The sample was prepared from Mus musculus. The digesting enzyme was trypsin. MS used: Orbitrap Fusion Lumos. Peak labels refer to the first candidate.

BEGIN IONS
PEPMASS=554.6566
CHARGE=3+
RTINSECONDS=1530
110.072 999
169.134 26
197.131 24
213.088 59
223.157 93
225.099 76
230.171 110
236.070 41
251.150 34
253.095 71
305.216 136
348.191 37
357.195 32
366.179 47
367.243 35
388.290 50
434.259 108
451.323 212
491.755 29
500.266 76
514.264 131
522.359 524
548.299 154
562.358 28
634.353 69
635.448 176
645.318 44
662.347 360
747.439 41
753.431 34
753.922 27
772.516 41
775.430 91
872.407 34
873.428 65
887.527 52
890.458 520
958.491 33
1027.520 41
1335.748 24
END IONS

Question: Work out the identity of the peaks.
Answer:
ion	m/z
y1+ +K(+304.21)	451.323
y2+ +A	522.359
y3+ +I	635.448
y5+ +DH	887.527
b1+ +(+304.21)-E	434.259
b2+ +N	548.299
b3+ +N	662.347
b4+ +I	775.430
b5+ +D	890.458
b6+ +H	1027.520
b6++	514.264
b3-NH3+	645.318
b5-NH3+	873.428
a3+	634.353
a4+	747.439
int. HI-CO	223.157
int. DH-CO	225.099
int. HI	251.150
int. DH	253.095
int. IDH	366.179
H immonium	110.072
cleaved tag	305.216

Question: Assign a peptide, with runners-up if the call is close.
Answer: (+304.21)-ENNIDHIAK(+304.21), very high

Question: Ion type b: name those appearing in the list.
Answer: b1, b2, b3, b4, b5 and b6.

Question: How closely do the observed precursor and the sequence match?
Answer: A theoretical m/z of 554.6537 puts the error at +5.2 ppm.

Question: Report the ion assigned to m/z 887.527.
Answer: That's y5+ at m/z 887.527, in other words the last 5 residues (DHIAK), charge 1+.